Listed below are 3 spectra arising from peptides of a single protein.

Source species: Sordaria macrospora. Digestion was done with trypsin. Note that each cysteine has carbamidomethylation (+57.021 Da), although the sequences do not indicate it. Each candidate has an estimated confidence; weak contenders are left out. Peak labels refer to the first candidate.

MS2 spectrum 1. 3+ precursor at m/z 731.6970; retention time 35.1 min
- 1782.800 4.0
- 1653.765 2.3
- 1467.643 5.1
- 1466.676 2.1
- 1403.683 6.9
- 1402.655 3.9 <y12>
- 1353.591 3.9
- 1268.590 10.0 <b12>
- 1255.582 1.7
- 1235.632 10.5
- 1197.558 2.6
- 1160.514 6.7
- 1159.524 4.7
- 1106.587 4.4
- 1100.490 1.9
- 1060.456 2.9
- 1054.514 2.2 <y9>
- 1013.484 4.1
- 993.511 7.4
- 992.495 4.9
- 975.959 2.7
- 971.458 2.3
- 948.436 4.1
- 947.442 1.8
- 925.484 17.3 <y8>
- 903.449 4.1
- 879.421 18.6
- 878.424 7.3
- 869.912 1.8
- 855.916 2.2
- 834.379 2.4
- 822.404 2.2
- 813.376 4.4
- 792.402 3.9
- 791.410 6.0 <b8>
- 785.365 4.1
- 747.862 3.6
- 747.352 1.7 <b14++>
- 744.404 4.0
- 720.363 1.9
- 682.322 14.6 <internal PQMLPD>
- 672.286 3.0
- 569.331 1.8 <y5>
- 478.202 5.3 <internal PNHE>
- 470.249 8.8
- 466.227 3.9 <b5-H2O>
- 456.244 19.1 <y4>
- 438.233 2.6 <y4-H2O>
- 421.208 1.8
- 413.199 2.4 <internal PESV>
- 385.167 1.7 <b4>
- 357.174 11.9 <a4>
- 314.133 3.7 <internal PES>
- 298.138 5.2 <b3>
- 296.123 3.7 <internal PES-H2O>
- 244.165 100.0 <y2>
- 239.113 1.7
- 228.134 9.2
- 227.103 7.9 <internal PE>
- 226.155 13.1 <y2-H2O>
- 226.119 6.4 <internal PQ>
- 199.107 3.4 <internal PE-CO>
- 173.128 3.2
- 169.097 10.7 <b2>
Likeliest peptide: APESVLGHPNHEPQMLPDPK - 99%

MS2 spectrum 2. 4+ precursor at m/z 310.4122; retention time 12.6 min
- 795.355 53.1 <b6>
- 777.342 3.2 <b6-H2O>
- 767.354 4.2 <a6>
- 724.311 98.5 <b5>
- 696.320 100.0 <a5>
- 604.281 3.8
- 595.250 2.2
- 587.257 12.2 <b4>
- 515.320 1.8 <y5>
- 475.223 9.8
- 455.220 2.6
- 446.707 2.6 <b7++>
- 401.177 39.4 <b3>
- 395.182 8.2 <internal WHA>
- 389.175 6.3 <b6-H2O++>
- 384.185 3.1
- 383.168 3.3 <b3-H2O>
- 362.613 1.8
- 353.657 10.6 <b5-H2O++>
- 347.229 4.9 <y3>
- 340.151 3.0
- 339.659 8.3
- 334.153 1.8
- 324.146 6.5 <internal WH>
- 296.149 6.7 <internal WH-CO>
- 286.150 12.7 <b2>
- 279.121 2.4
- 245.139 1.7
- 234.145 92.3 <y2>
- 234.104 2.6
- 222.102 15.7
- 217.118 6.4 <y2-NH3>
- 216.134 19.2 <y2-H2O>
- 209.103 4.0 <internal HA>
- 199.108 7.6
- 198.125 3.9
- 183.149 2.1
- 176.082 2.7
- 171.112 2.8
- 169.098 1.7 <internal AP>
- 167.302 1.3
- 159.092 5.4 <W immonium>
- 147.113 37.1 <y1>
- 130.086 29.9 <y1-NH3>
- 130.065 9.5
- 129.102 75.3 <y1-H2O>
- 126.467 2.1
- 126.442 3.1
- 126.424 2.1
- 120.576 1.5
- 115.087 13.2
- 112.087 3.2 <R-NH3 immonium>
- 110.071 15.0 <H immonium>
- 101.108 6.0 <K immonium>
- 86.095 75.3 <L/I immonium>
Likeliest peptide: REDWHAPISK - 99%

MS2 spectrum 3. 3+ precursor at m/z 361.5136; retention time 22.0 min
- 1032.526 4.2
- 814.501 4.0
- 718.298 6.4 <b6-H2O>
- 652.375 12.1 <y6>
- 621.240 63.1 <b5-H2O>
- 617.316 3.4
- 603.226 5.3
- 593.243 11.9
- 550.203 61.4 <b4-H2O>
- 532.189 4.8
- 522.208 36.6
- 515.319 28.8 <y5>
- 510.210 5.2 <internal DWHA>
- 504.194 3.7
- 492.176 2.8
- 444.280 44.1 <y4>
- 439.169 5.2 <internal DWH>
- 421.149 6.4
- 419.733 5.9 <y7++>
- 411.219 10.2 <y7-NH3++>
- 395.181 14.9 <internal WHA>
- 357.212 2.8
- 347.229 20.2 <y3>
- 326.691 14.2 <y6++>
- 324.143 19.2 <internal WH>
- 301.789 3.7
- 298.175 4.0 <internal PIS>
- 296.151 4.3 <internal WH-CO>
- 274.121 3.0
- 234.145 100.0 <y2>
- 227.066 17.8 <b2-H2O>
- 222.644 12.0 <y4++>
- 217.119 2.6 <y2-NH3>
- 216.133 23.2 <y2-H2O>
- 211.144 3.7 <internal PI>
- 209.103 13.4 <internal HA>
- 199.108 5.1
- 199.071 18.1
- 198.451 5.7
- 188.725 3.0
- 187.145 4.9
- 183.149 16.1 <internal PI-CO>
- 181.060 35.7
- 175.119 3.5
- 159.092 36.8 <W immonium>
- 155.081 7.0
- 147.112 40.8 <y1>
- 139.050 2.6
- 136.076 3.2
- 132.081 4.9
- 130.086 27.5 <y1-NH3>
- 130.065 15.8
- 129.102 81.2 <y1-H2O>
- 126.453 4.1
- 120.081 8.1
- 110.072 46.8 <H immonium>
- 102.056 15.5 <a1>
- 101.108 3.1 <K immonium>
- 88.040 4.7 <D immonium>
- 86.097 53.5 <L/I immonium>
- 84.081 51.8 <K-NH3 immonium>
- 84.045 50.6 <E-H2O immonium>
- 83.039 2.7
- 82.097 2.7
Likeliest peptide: EDWHAPISK - 99%

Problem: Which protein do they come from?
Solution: FAD dependent oxidoreductase domain-containing protein (SMACR_03364, A0A8S8ZTV0).

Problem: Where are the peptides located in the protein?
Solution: APESVLGHPNHEPQMLPDPK (201-220), REDWHAPISK (295-304), EDWHAPISK (296-304).

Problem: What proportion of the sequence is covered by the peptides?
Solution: Together they cover 30 out of 325 residues (9%).